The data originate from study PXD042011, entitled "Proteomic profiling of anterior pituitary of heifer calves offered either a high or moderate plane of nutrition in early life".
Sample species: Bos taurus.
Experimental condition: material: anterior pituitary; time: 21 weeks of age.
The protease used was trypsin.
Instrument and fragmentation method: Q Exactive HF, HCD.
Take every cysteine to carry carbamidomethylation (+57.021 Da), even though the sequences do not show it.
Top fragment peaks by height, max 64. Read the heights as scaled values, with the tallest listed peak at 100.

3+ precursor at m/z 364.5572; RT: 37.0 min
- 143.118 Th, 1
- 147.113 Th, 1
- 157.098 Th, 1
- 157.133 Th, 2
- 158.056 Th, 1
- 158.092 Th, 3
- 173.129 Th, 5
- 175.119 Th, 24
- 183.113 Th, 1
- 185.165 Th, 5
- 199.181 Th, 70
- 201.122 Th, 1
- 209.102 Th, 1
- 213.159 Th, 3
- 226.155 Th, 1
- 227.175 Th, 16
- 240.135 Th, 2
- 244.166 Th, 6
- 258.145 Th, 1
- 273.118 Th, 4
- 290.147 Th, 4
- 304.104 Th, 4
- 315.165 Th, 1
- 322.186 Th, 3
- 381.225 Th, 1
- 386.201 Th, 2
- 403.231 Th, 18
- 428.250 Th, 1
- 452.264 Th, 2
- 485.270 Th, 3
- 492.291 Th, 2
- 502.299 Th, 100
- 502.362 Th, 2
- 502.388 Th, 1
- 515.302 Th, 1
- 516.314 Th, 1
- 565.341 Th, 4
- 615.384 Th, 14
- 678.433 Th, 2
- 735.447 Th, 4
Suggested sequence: VGSLGLLAHPK, 0.90
Mods: none; Share of listed intensity explained: 7%; Backbone bonds with an ion: 8 of 10; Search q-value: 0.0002; Source protein: Golgin A3 (GOLGA3, A0AAA9SFD3); Location: 212-222; Precursor neutral mass: 1090.650 Da
Labelled peaks:
147.11	y1
157.10	b2
226.16	y2-H2O
244.17	y2
381.23	y3
452.26	y4
565.34	y5
678.43	y6
735.45	y7